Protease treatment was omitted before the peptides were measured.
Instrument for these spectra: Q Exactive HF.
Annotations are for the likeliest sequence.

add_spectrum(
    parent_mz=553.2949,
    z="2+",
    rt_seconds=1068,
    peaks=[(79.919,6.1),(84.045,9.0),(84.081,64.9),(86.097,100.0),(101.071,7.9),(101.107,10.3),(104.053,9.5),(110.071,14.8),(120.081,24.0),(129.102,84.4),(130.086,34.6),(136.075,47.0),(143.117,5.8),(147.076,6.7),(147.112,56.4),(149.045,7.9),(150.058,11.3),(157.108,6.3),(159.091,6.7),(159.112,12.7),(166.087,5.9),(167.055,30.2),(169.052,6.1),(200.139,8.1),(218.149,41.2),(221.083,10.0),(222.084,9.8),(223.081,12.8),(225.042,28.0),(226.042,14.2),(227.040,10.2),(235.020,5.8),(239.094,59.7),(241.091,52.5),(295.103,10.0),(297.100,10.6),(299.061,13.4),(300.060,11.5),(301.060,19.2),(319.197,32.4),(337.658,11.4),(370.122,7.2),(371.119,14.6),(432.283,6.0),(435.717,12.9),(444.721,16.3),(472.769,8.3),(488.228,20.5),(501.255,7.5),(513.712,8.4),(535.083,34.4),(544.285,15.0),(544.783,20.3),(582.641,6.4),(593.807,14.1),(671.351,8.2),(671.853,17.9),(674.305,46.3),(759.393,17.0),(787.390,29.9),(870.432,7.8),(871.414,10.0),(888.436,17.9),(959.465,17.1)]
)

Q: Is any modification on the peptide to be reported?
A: The answer is no.

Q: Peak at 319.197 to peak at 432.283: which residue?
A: gap=113.086; residue=leucine or isoleucine (L/I); residue mass=113.084

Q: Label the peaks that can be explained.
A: 86.097 (imm. L/I), 129.102 (y1-H2O), 84.081 (imm. K-NH3), 147.112 (y1), 674.305 (b5), 218.149 (y2), 130.086 (y1-NH3), 319.197 (y3), 787.390 (b6), 488.228 (b4), 544.783 (p-NH3²⁺), 888.436 (b7), 959.465 (b8), 759.393 (a6), 444.721 (b7²⁺), 544.285 (p-H2O²⁺), 435.717 (b7-H2O²⁺), 337.658 (b5²⁺), 101.107 (imm. K), 871.414 (b7-NH3), 104.053 (imm. M), 84.045 (imm. E-H2O), 200.139 (y2-H2O), 870.432 (b7-H2O), 159.091 (imm. W), 432.283 (y4)

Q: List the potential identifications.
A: RAMEWITAK
Conf.: 99%

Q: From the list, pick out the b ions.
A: b4, b5, b6, b7 and b8.

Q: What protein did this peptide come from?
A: ATP-dependent 6-phosphofructokinase, platelet type (PFKP, Q01813), residues 692 to 700.

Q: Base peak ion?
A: For m/z 86.097, the assignment is imm. L/I: the immonium ion of leucine or isoleucine.